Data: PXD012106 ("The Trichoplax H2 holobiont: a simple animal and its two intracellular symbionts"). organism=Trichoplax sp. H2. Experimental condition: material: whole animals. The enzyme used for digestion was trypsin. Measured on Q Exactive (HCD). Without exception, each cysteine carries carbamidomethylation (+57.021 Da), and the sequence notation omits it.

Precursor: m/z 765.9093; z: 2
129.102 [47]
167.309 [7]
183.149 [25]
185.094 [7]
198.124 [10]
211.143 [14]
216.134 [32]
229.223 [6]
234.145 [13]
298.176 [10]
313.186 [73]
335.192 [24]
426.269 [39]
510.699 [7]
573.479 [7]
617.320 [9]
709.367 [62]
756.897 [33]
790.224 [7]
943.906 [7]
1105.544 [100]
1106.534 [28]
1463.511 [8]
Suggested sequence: IPSKPQSASSNVTSK
Assignment confidence: 90%
Modified residues: none
Elemental formula: C64H111N19O24
Calculated mass: 1529.8049 Da
Precursor mass error: -0.6 ppm
Matched intensity: 84%
Backbone bonds with an ion: 6 of 14
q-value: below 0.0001
Protein: PDZ GRASP-type domain-containing protein (TRIADDRAFT_23196, B3RRG0)
Position in protein: 203-217
Order not shown by the fragments: P5-V12, S14-K15
Interpreted peaks:
| m/z | ion |
|---|---|
| 234.145 | y2+ |
| 335.192 | y3+ |
| 1105.544 | y11+ |
| 617.320 | y12++ |
| 709.367 | y14++ |
| 211.143 | b2+ |
| 298.176 | b3+ |
| 426.269 | b4+ |
| 129.102 | y1-H2O+ |
| 216.134 | y2-H2O+ |
| 183.149 | a2+ |
| 756.897 | precursor-H2O++ |
| 313.186 | internal-PSK |